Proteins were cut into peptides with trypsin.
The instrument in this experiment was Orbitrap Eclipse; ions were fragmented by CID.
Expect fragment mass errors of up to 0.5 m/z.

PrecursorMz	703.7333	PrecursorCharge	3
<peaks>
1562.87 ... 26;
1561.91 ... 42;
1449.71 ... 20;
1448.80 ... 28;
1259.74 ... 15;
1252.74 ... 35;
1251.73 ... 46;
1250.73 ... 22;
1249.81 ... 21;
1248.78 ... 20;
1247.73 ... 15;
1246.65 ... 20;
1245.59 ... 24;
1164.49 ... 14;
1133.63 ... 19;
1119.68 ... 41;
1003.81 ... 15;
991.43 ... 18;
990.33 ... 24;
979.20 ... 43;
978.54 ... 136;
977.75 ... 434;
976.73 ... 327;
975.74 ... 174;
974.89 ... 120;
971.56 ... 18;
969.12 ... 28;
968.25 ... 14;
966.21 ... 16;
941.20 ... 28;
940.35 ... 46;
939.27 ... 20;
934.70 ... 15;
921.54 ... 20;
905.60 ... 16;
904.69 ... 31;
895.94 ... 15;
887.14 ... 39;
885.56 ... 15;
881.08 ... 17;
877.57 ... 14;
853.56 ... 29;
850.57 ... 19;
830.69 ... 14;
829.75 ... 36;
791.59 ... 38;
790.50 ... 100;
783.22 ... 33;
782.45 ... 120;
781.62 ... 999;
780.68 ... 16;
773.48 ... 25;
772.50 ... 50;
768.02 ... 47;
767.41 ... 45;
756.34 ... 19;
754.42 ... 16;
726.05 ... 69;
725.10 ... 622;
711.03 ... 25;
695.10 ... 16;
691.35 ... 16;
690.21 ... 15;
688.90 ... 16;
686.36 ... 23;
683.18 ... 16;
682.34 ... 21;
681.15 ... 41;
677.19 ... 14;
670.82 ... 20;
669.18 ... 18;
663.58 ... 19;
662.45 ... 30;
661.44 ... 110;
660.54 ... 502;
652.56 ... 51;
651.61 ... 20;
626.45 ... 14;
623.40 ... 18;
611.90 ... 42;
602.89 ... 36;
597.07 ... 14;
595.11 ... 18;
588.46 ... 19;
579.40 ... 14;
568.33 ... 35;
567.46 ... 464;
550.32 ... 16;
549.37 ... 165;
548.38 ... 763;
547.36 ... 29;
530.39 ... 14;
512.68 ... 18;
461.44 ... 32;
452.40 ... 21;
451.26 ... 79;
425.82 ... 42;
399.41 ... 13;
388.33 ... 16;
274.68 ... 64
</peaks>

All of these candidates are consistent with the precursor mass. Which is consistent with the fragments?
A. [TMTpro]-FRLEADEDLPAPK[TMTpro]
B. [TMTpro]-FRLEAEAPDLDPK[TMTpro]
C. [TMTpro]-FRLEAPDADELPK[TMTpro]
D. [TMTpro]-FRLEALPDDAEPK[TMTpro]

Candidate C. For the b and y ions, the match counts are 14 for A, 17 for B, 23 for C and 19 for D.

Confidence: 99%
Interpreted peaks:
451.26	y1+ +K[TMTpro]
548.38	y2+ +P
274.68	y2++
661.44	y3+ +L
790.50	y4+ +E
976.73	y6+ +AD
425.82	b4++
921.54	b5+ +A
461.44	b5++
1133.63	b7+ +PD
567.46	b7++
602.89	b8++ +A
660.54	b9++ +D
1448.80	b10+ +E
725.10	b10++
1561.91	b11+ +L
781.62	b11++
549.37	y2+ 13C
662.45	y3+ 13C
791.59	y4+ 13C
1449.71	b10+ 13C
1562.87	b11+ 13C